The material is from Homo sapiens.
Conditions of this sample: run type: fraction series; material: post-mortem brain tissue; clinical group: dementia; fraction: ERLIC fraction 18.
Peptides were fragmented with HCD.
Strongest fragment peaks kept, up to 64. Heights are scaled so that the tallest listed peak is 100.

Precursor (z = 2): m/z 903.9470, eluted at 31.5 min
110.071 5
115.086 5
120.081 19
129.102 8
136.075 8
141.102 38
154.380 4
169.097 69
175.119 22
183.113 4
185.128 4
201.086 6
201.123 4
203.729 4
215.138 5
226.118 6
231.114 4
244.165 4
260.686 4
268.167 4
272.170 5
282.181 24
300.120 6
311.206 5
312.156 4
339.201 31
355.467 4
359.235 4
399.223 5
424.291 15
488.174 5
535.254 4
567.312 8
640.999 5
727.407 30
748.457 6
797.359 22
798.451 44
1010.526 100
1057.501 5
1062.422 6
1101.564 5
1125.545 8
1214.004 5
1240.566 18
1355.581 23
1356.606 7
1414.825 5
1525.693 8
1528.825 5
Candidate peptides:
  PALGLDDDPDAPAAQ(deam)LAR - 99%
Elemental formula: C77H123N21O29
Theoretical neutral mass: 1805.8796 Da
Precursor error: -0.1 ppm
Intensity explained: 72%
Measured neutral mass: 1805.879 Da
Residues the ladder does not order: P1-A2, P9-D10, P12-Q15, L16-A17
Assigned peaks: 141.102 a2 | 169.097 b2 | 175.119 y1 | 185.128 internal AL | 201.086 internal AQ(deam) | 282.181 b3 | 311.206 a4 | 339.201 b4 | 359.235 y3 | 399.223 internal LGLD | 567.312 b6 | 727.407 y7 | 797.359 b8 | 798.451 y8 | 1010.526 y10 | 1125.545 y11 | 1240.566 y12 | 1355.581 y13 | 1525.693 y15